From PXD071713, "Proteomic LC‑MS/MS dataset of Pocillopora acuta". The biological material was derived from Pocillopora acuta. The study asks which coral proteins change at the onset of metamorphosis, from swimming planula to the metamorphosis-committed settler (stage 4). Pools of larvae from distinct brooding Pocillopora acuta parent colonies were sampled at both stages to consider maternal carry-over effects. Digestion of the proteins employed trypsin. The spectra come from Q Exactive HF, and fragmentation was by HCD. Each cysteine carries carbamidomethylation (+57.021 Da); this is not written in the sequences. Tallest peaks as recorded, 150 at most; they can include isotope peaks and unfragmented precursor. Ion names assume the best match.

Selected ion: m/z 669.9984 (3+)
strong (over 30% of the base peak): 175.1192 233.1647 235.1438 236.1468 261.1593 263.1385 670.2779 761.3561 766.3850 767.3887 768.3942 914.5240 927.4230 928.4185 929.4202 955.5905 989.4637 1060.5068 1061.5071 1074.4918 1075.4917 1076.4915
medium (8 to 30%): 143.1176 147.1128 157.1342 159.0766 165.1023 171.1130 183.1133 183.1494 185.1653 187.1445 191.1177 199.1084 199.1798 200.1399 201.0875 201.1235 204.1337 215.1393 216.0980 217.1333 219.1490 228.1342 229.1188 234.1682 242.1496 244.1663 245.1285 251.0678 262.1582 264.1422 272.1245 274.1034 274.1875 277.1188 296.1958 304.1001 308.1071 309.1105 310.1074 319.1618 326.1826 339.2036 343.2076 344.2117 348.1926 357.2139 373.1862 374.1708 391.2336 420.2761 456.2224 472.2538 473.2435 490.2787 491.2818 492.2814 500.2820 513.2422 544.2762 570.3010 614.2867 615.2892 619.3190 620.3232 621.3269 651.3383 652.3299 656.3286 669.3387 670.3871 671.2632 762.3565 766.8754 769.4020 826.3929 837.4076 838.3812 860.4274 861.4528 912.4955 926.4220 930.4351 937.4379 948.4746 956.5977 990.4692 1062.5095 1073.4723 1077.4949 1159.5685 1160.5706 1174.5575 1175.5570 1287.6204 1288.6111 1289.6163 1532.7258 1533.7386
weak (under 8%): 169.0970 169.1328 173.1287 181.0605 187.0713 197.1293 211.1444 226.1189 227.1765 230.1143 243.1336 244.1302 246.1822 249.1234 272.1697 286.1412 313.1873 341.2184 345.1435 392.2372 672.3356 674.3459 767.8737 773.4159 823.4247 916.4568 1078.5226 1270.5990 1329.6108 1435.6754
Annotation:
ion	m/z
y(1) +K	147.1128
y(2) +G	204.1337
y(3) +D	319.1618
y(4) +H	456.2224
y(5) +G	513.2422
y(6) +T	614.2867
y(7) +F	761.3561
y(8) +V	860.4274
y(9) +E	989.4637
y(10) +A	1060.5068
y(11) +V	1159.5685
y(12) +Q[+0.9840]	1288.6111
y(13) +F	1435.6754
y(14) +P	1532.7258
y(14)++	766.8754
b(2) +FL	261.1593
b(3) +S	348.1926
b(8)	948.4746
y(12)-H2O	1270.5990
a(2)	233.1647
internal-QPF	373.1862
internal-PFQ[+0.9840]	374.1708
internal-PFQ[+0.9840]VA	544.2762
a(2) isotope	234.1682
y(6) isotope	615.2892
y(7) isotope	762.3565
y(9) isotope	990.4692
y(10) isotope	1061.5071
y(10) 2nd isotope	1062.5095
y(11) isotope	1160.5706
y(12) isotope	1289.6163
y(14) isotope	1533.7386
Suggested sequence: FLSQPFQ[+0.9840]VAEVFTGHDGK
Probability: 0.75
Other contenders: FLSQ[+0.9840]PFQVAEVFTGHDGK 0.15
Measured neutral mass: 2006.973 Da